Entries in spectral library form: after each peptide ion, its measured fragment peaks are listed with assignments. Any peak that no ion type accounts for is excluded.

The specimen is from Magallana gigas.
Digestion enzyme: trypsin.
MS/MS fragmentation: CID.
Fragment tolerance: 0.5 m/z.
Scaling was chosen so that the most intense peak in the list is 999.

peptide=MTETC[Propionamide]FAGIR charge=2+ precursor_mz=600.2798
233.14 = 113 = b2 | 344.14 = 111 = b3-H2O | 345.25 = 323 = y3 | 362.22 = 81 = b3 | 416.30 = 170 = y4 |
463.20 = 92 = b4 | 484.37 = 142 = y8^2 | 534.91 = 135 = y9^2 | 563.33 = 263 = y5 | 591.17 = 999 = precursor-H2O^2 |
619.25 = 74 = b5-H2O | 637.22 = 72 = b5 | 737.38 = 290 = y6 | 738.41 = 100 = y6 M+1 | 837.41 = 88 = b7-H2O |
838.43 = 457 = y7 | 839.40 = 183 = y7 M+1 | 855.41 = 95 = b7 | 967.44 = 373 = y8 | 968.38 = 177 = y8 M+1 |
1025.42 = 83 = b9
Assignment confidence: 0.90

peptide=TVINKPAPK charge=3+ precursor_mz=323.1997
173.11 = 125 = a2 | 201.09 = 130 = b2 | 313.97 = 34 = b3 | 317.33 = 32 = precursor-H2O^3 | 384.42 = 999 = y7^2 |
433.90 = 33 = y8^2
Assignment confidence: 0.90